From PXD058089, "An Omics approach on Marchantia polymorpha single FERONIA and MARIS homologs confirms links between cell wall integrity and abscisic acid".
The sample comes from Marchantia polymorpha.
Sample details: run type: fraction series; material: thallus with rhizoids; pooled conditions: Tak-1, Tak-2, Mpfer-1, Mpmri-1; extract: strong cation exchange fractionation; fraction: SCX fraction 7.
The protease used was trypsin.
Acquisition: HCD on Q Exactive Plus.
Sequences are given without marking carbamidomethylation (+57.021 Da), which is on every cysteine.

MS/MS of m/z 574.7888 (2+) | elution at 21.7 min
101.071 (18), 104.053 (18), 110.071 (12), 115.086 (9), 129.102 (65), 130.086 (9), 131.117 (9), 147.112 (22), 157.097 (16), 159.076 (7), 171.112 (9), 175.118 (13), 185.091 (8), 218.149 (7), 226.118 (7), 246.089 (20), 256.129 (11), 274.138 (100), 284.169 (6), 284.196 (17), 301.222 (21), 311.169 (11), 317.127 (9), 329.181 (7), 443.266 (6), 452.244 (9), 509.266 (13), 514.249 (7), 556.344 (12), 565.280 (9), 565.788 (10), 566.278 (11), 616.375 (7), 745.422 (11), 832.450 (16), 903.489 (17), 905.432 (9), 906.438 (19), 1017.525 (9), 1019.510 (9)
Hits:
1. MNASEEAIKR [99%]
Elemental formula: C46H81N15O17S
Mass error: -2.2 ppm
Intensity explained: 27%
Backbone bonds with an ion: 6 of 9
Measured neutral mass: 1147.563 Da
Termini: one end was not made by the enzyme
Order not fixed by the main ion series: E6-K9
Annotated peaks:
immonium M	104.053
y1	175.118
b2	246.089
b3	317.127
y8++	452.244
y9++	509.266
prec-H2O++	565.788
prec-NH3++	566.278
y5	616.375
y6	745.422
y7	832.450
y8	903.489
y9	1017.525